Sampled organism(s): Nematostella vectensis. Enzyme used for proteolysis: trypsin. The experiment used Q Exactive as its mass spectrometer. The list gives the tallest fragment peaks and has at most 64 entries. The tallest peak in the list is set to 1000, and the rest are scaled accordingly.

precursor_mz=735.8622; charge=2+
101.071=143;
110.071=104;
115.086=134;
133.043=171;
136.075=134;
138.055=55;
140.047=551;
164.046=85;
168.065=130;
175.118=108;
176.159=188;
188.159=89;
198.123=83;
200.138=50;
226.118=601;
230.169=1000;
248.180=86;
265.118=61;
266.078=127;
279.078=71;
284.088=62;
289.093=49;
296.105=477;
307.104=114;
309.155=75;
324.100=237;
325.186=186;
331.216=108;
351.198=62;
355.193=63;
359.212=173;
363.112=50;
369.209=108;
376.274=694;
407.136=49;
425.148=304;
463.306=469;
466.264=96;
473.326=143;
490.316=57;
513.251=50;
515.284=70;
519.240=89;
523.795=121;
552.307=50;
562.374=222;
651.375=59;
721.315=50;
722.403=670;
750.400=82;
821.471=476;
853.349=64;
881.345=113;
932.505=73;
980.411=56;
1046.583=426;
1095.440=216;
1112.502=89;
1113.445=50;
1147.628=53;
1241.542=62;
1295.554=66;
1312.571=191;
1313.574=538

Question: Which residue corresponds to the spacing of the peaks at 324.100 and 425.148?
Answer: The peaks are 101.048 apart, matching threonine (T) with residue mass 101.048.

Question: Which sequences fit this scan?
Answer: C[+57.0215]YTPQVC[+57.0215]VSK[+229.1629]
Probability correct: 0.90

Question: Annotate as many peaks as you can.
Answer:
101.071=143 imm(Q);
110.071=104 unknown;
115.086=134 unknown;
133.043=171 a1;
136.075=134 imm(Y);
138.055=55 unknown;
140.047=551 unknown;
164.046=85 unknown;
168.065=130 unknown;
175.118=108 unknown;
176.159=188 unknown;
188.159=89 unknown;
198.123=83 PQ-CO internal;
200.138=50 unknown;
226.118=601 PQ internal;
230.169=1000 cleaved tag;
248.180=86 unknown;
265.118=61 YT internal;
266.078=127 unknown;
279.078=71 unknown;
284.088=62 unknown;
289.093=49 unknown;
296.105=477 a2;
307.104=114 unknown;
309.155=75 unknown;
324.100=237 b2;
325.186=186 PQV internal;
331.216=108 unknown;
351.198=62 unknown;
355.193=63 unknown;
359.212=173 unknown;
363.112=50 unknown;
369.209=108 unknown;
376.274=694 y1;
407.136=49 b3-H2O;
425.148=304 b3;
463.306=469 y2;
466.264=96 y6-H2O(2+);
473.326=143 unknown;
490.316=57 unknown;
513.251=50 unknown;
515.284=70 y7-NH3(2+);
519.240=89 unknown;
523.795=121 y7(2+);
552.307=50 unknown;
562.374=222 y3;
651.375=59 unknown;
721.315=50 unknown;
722.403=670 y4;
750.400=82 unknown;
821.471=476 y5;
853.349=64 unknown;
881.345=113 unknown;
932.505=73 y6-NH3;
980.411=56 unknown;
1046.583=426 y7;
1095.440=216 unknown;
1112.502=89 unknown;
1113.445=50 unknown;
1147.628=53 y8;
1241.542=62 unknown;
1295.554=66 unknown;
1312.571=191 unknown;
1313.574=538 unknown

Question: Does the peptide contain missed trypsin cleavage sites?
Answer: The peptide contains none.

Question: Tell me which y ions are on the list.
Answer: y1, y2, y3, y4, y5, y7 and y8.

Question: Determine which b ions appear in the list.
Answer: b2 and b3.